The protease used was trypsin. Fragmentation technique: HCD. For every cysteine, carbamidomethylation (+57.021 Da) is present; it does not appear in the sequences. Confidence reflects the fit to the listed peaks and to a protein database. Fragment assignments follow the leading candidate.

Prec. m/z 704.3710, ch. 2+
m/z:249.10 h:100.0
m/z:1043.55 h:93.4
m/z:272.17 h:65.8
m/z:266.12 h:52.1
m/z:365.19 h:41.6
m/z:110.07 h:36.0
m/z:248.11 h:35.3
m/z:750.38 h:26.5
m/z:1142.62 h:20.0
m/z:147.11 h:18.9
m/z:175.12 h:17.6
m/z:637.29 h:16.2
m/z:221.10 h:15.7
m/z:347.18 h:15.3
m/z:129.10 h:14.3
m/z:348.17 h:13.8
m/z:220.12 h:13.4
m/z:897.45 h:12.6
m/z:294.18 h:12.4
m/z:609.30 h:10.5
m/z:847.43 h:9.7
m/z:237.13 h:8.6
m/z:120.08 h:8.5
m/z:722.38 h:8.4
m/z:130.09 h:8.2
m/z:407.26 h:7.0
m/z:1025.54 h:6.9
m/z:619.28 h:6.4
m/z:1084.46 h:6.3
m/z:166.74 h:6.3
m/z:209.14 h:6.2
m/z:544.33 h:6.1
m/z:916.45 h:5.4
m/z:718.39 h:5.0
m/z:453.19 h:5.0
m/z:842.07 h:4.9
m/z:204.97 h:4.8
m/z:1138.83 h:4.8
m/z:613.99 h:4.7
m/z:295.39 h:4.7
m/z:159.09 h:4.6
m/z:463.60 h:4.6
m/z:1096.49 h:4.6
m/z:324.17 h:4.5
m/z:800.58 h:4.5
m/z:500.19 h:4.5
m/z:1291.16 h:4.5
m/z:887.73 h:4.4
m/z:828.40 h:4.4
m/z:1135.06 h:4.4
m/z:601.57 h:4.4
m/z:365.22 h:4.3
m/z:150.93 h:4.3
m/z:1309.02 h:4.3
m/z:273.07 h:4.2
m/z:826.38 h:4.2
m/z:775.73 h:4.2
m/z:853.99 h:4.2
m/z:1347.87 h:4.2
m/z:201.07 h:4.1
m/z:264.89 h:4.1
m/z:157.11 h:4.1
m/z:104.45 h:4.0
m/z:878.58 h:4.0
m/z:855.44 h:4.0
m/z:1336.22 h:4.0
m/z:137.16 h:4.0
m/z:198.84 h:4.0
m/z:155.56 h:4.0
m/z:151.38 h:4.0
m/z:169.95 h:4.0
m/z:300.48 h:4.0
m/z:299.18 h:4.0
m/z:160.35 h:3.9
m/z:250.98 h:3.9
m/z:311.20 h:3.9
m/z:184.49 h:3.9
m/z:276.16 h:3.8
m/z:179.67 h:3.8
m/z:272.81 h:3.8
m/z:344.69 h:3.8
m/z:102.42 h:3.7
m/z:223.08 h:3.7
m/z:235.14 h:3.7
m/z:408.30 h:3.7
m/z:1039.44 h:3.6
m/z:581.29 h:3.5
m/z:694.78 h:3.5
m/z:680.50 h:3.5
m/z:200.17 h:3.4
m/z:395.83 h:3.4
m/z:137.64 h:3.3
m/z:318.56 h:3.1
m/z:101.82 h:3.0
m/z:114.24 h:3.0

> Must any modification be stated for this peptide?
No, none to report.

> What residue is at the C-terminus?
Lysine (K).

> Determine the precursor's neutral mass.
1406.727 Da, the result of (m/z minus 1.00728) times 2.

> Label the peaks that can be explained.
147.11 (y1 +K); 294.18 (y2 +F); 407.26 (y3 +L); 544.33 (y4 +H); 718.39 (y6 +SS); 847.43 (y7 +E); 1043.55 (y9 +PV); 1142.62 (y10 +V); 266.12 (b2 +QH); 365.19 (b3 +V); 129.10 (y1-18); 130.09 (y1-17); 1025.54 (y9-18); 248.11 (b2-18); 249.10 (b2-17); 347.18 (b3-18); 348.17 (b3-17); 209.14 (internal HV-28); 237.13 (internal HV); 637.29 (internal PVESSH); 110.07 (imm. H); 120.08 (imm. F)

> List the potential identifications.
  QHVPVESSHLFK (confidence 99%)

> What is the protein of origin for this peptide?
Arylacetamide deacetylase (AADAC, P22760), residues 268 to 279.

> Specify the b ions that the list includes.
b2 and b3.

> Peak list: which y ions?
y1, y2, y3, y4, y6, y7, y9 and y10.